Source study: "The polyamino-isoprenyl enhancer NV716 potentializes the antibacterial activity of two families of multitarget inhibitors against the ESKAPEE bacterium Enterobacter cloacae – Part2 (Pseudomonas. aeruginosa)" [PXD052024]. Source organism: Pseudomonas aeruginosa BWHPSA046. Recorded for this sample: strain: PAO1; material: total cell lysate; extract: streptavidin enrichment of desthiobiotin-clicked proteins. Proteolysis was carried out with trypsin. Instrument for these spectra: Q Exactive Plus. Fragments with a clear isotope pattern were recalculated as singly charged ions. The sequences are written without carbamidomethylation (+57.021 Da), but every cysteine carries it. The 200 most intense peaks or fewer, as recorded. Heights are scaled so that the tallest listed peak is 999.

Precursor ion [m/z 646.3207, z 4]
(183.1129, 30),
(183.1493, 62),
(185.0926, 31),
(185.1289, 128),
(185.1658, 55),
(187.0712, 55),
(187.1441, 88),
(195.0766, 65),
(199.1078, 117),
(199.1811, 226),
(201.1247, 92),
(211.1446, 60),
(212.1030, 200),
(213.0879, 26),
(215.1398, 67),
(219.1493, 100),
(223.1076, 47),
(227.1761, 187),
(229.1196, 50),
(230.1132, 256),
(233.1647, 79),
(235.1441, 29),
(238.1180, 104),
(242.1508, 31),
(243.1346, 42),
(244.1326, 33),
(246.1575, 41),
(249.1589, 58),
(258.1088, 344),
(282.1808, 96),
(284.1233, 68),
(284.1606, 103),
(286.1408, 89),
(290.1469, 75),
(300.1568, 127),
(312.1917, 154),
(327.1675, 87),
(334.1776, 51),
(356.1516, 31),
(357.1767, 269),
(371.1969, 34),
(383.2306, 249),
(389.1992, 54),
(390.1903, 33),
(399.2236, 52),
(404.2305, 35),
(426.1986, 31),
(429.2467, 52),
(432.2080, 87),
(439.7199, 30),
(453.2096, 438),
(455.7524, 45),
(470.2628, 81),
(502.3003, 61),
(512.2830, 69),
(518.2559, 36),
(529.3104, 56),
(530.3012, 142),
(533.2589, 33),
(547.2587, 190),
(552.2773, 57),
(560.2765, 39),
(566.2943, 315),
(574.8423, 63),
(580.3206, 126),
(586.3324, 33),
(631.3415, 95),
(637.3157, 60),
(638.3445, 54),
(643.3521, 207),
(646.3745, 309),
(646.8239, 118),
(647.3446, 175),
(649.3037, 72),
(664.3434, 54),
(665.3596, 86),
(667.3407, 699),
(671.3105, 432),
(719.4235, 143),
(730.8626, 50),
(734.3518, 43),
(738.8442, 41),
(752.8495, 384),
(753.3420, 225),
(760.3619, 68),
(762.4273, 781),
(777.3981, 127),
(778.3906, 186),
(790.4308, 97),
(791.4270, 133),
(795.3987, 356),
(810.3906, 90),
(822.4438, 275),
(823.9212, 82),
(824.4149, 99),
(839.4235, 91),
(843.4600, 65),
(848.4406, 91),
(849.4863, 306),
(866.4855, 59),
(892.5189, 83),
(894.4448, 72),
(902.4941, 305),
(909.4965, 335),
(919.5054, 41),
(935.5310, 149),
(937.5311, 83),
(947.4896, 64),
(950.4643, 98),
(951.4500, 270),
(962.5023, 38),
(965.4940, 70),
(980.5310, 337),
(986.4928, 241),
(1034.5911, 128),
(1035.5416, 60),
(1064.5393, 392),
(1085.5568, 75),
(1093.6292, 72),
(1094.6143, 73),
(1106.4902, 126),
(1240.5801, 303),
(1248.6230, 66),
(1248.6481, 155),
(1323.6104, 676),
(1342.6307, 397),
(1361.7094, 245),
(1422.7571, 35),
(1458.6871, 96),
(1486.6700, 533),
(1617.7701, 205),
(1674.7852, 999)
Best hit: AIDHERDQQFTYLGLQTLYDR (0.99)
Elemental formula: C114H172N32O37
Precursor mass error: -0.9 ppm
Intensity explained: 35%
Bond coverage: 13 of 20
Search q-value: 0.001
Observed mass: 2581.254 Da
Ions assigned:
- b2, 185.1289
- y2, 290.1469
- b3, 300.1568
- y5^2, 334.1776
- y6-18^2, 389.1992
- y3, 453.2096
- b9^2, 547.2587
- y4, 566.2943
- y5, 667.3407
- b11^2, 671.3105
- b12^2, 752.8495
- y6-18, 777.3981
- y6, 795.3987
- b15^2, 894.4448
- y8-18, 947.4896
- y8, 965.4940
- y17-18^2, 1064.5393
- b10, 1240.5801
- b11-18, 1323.6104
- b12-18, 1486.6700
- b13, 1617.7701
- b14, 1674.7852